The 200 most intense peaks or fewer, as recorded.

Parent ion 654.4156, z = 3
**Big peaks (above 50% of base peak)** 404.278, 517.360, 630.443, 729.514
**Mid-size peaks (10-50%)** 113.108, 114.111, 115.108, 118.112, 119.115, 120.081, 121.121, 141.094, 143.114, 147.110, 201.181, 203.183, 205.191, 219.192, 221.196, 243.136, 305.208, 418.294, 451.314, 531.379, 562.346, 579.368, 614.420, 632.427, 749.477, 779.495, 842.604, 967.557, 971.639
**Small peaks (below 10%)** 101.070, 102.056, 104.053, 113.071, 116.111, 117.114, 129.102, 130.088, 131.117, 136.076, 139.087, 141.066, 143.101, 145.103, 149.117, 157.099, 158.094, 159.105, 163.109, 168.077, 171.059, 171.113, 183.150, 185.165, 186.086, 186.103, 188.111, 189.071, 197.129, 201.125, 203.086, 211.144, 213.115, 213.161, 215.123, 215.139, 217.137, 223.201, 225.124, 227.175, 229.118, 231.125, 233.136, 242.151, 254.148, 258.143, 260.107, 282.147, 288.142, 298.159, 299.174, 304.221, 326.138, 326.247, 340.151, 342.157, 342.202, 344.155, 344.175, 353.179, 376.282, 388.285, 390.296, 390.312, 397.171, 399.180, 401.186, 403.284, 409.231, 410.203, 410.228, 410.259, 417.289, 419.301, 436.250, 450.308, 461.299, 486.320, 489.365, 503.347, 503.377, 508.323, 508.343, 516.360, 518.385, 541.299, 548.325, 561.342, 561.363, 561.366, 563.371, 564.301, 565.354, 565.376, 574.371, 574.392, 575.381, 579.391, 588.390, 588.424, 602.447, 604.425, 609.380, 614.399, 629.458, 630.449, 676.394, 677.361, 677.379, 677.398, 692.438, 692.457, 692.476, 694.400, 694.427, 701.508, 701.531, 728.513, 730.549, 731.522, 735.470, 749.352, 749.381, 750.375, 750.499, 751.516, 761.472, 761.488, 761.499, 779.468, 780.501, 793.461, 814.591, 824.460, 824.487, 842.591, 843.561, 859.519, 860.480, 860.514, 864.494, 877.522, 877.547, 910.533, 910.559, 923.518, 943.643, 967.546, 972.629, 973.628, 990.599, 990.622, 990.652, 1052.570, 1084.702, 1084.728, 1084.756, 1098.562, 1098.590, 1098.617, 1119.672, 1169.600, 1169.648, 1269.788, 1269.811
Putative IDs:
  (itraq8)-VLLVLELQGLQK(itraq8) 0.90
Molecular formula: C77[13C]14H161N21[15N]2O23
Mass error: -15.1 ppm
Bonds covered: 11 of 11
Observed mass: 1960.225 Da
Residues the ladder does not order: none
Marked peaks:
101.070	imm. Q
102.056	imm. E
113.108	tag reporter
114.111	tag reporter
115.108	tag reporter
116.111	tag reporter
117.114	tag reporter
118.112	tag reporter
119.115	tag reporter
121.121	tag reporter
171.113	GL internal
185.165	LV-CO internal
186.086	QG internal
213.161	LV internal
227.175	LL internal
242.151	LQ internal
305.208	cleaved tag
342.202	VLE internal
376.282	a1
404.278	b1
451.314	y1
489.365	a2
517.360	b2
561.363	y2-H2O
562.346	y2-NH3
579.368	y2
602.447	a3
630.449	b3
692.457	y3
729.514	b4
749.477	y4
779.495	y11++
842.604	b5
860.514	y5-NH3
877.547	y5
943.643	a6
971.639	b6
990.622	y6
1084.728	b7
1119.672	y7
1269.811	b9

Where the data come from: The origin of the sample is Mus musculus. Conditions of this sample: material: cultured fibroblast cells; time: 24 h treatment; medium: DMEM with 10% fetal bovine serum; mixed in run: normal NIH-3T3 and Ras-transformed NIH-3T3 cells treated with vehicle (DMSO), geldanamycin, PU-H71 or pochoxime A. Peptides were generated by digestion with trypsin. What were the spectra measured on? TripleTOF 5600.